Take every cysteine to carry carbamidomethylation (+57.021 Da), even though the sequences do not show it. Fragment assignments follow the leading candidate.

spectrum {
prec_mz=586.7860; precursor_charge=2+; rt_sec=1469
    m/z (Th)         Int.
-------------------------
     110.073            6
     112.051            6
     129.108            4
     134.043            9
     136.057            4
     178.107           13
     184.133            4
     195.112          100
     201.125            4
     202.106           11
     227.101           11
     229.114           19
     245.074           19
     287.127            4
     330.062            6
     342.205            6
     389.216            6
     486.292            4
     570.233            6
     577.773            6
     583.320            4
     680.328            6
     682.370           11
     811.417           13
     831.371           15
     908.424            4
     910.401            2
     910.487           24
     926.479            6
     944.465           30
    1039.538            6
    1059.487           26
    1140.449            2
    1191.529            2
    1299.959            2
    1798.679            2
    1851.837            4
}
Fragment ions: 134.043 is y1 | 831.371 is y7 | 944.465 is y8 | 1059.487 is y9 | 229.114 is b2 | 342.205 is b3 | 682.370 is b6 | 811.417 is b7 | 910.487 is b8 | 1039.538 is b9 | 245.074 is y2-18 | 570.233 is y5-18 | 201.125 is a2 | 577.773 is p-18^2 | 227.101 is internal PE
Proposed peptides:
1. IDLDKPEVED [firm, 99%]
Mods: none | Explained intensity: 51% | Bonds covered: 7 of 9 | Residues whose order the peaks leave open: D4-P6

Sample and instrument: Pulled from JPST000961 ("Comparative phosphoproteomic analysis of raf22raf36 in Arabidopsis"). organism=Arabidopsis thaliana. The peptides result from digestion with trypsin. Instrument of acquisition: TripleTOF 5600.